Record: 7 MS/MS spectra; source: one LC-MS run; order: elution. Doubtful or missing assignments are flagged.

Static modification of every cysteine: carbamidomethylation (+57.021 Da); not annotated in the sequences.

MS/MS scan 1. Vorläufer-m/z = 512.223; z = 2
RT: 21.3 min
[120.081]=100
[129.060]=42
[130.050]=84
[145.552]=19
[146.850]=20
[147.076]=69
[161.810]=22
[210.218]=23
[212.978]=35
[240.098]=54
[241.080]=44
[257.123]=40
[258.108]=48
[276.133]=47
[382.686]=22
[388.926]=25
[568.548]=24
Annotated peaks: nothing assigned
Call: no reliable match

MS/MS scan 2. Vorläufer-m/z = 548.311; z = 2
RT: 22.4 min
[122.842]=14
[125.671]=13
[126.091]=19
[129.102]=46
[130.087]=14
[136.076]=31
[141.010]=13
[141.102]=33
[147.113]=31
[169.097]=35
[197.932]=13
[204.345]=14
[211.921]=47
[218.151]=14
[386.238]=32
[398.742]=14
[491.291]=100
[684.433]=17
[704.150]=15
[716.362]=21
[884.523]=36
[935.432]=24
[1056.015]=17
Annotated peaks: nothing assigned
Call: not identified

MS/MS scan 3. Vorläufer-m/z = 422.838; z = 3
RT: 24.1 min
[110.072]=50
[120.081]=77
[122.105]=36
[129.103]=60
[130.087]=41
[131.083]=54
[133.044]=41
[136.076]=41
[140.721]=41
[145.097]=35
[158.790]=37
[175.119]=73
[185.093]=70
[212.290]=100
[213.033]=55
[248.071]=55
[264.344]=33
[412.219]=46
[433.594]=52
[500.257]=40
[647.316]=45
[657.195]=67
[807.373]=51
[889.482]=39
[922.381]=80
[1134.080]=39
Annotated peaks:
y1 175.119
y4 500.257
y7 922.381
b2 248.071
imm(H) 110.072
imm(F) 120.081
imm(C(cam)) 133.044
Call: SCPDCFSTHR
ID confidence: 90%
Intensity explained: 31%
Species: Escherichia coli

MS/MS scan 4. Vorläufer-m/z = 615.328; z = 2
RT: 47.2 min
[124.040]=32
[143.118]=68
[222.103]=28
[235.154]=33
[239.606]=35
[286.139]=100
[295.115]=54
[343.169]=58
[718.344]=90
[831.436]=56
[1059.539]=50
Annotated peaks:
y7 718.344
y8 831.436
y10 1059.539
b3 286.139
a2 143.118
Call: AVDLISNVAGDR
ID confidence: 90%
Intensity explained: 60%
Species: Escherichia coli

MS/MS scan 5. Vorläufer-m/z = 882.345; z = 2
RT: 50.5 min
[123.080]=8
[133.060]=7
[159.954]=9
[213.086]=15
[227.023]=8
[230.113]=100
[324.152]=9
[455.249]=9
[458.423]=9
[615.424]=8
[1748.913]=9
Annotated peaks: nothing assigned
Call: no confident match

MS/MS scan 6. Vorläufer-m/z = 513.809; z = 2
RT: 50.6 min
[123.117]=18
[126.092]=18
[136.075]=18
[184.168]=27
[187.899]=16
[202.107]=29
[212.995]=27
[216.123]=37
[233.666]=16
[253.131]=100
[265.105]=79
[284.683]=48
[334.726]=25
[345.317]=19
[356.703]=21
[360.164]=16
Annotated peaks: nothing assigned
Call: unknown

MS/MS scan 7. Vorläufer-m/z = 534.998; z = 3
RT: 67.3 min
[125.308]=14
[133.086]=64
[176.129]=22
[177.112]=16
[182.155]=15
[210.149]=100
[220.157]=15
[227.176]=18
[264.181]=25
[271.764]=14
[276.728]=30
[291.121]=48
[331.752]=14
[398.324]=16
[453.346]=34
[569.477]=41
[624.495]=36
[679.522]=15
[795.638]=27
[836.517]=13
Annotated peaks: nothing assigned
Call: not identified

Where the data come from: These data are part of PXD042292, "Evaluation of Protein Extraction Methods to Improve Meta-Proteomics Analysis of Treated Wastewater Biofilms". The study compares protein extraction methods for metaproteomics of reclaimed water biofilms. Six methods (B-PER, RIPA, PreOmics, SDS, AllPrep, Urea) were tested on a mixed culture of four bacteria, and the best four were then applied to non-chlorinated and chlorinated treated wastewater effluent biofilms. Lysis at 99 °C in method-specific buffer, TCA precipitation, acetone washes, urea resuspension, FASP trypsin digestion, C18 desalting; nanoLC on PepMap C18 (98 min gradient), Q Exactive HF, DDA top-20 HCD. Cleaved with trypsin. For these measurements the instrument was Q Exactive HF.